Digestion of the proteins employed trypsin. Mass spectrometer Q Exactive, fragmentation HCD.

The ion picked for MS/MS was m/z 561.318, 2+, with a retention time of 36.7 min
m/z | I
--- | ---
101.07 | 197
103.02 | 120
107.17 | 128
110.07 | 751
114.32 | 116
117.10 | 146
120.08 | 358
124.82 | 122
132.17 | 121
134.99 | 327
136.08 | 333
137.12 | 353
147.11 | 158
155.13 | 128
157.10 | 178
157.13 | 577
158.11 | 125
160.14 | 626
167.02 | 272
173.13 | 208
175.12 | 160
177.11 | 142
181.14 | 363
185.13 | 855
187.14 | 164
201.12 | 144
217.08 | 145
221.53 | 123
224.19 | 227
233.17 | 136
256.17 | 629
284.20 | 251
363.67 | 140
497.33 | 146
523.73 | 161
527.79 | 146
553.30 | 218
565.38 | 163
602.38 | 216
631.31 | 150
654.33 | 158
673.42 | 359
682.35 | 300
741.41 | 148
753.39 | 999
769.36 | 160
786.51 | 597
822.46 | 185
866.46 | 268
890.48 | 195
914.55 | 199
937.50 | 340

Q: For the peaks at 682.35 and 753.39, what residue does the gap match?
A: Taking the difference yields 71.04, in agreement with alanine (A), residue mass 71.04.

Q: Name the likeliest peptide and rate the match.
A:
- LAAIAESGVER[Label:13C(6)] (confidence 99%)

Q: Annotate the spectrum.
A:
| m/z | ion |
|---|---|
| 753.39 | y7 |
| 185.13 | b2 |
| 256.17 | b3 |
| 157.13 | a2 |
| 181.14 | y1 |
| 937.50 | y9 |
| 682.35 | y6 |
| 866.46 | y8 |
| 553.30 | y5 |

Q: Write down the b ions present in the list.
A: b2 and b3.

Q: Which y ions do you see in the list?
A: y1, y5, y6, y7, y8 and y9.

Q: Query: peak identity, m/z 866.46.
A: Ion y8 is the peak at m/z 866.46: the last 8 residues (IAESGVER), charge 1+.